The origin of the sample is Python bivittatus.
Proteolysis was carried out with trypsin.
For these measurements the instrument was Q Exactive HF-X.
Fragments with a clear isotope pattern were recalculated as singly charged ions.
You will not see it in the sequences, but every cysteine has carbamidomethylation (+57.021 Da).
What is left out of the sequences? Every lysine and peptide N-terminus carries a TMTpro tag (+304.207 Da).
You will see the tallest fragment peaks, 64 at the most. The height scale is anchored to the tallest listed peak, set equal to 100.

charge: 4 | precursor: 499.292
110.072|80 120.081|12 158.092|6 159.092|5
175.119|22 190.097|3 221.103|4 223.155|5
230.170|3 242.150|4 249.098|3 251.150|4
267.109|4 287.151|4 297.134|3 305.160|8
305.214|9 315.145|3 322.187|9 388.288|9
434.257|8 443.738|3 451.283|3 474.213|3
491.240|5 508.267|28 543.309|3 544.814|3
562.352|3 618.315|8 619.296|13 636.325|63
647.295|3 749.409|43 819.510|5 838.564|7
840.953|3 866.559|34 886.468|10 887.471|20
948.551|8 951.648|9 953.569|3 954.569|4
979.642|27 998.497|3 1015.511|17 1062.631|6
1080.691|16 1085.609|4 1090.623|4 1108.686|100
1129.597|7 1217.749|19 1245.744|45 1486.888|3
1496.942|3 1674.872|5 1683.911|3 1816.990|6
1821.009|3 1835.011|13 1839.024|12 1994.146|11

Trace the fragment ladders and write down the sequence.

The uncharged mass of the precursor at m/z 499.292 (4+) is 1993.139 Da.

For the y series, read from the C-terminus and start from water plus a proton (19.018):
y1 175.119: +156.101 = R
y2 322.187: +147.068 = F
y3 508.267: +186.080 = W
y4 636.325: +128.058 = Q
y5 749.409: +113.084 = L/I
y6 886.468: +137.059 = H
y7 1015.511: +129.043 = E
End of the y ladder to MH+: 978.64 = a stretch of undetermined residues

The b series is read from the N-terminus and starts from a proton (1.007):
b1 434.257: +433.250 = E with the terminal +304.21
b2 866.559: +432.302 = K(+304.21)
b3 979.642: +113.083 = L/I
b4 1108.686: +129.044 = E
b5 1245.744: +137.058 = H
b7 1486.888: +241.144 = a mass that would fit L/I + Q
From: last b ion; to: whole peptide (MH+ - H2O); difference: 489.25 = a stretch of undetermined residues

The matching sequence is EKIEHIQWFR, which has a calculated mass of 1993.139 Da. The mass differences alone cannot distinguish L from I.

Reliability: near certain, 99%
Labelled peaks:
mz,ion
110.072,imm H
120.081,imm F
158.092,y1-NH3
159.092,imm W
175.119,y1
223.155,HI-CO internal
242.150,IQ internal
249.098,EH-H2O internal
251.150,HI internal
267.109,EH internal
287.151,QW-CO internal
305.160,y2-NH3
305.214,tag ion
315.145,QW internal
322.187,y2
434.257,b1
443.738,y6++
491.240,y3-NH3
508.267,y3
618.315,y4-H2O
619.296,y4-NH3
636.325,y4
749.409,y5
838.564,a2
866.559,b2
886.468,y6
951.648,a3
979.642,b3
1015.511,y7
1080.691,a4
1108.686,b4
1217.749,a5
1245.744,b5
1486.888,b7
1994.146,precursor